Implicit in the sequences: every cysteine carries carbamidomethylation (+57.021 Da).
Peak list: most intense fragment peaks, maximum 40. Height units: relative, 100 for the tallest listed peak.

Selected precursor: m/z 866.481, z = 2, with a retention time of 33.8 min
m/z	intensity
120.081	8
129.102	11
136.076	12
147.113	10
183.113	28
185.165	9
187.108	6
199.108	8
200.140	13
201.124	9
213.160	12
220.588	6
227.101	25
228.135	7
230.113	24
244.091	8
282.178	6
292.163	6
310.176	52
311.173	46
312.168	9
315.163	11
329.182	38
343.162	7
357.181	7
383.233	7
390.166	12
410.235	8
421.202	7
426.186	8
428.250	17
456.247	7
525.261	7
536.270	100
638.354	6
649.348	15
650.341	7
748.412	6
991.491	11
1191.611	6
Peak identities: y1 147.113, y2 310.176, y4 536.270, y5 649.348, y6 748.412, y9 991.491, y11 1191.611, b2 201.124, b3 329.182, b4 428.250, y1-H2O 129.102, y2-H2O 292.163, y3-H2O 421.202, b2-H2O 183.113, b3-H2O 311.173, b4-H2O 410.235, int(VL-CO) 185.165, int(PE-CO) 199.108, int(QV-CO) 200.140, int(VL) 213.160, int(PE) 227.101, int(QV) 228.135, int(TQ) 230.113, int(GAD) 244.091, int(GADV) 343.162, int(PEY) 390.166, Imm-Y 136.076
Best candidate: VTQVLSLGADVLPEYK
Probability: 99%
Competing matches: none
Modified residues: none
Calculated mass: 1730.9455 Da
Bond coverage: 10 of 15
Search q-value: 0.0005
Neutral mass: 1730.947 Da
Order not fixed by the main ion series: V1-T2, S6-L7, G8-D10, P13-E14

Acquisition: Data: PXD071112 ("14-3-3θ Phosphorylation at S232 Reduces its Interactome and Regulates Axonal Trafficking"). The sample under study is from Mus musculus. The sample: material: cerebral cortex; genotype: 14-3-3θ S232A knock-in; sex: male; time: 3 months of age; extract: anti-14-3-3θ immunoprecipitation. Digested with trypsin. The instrument was LTQ Orbitrap Velos, and the fragmentation method was HCD.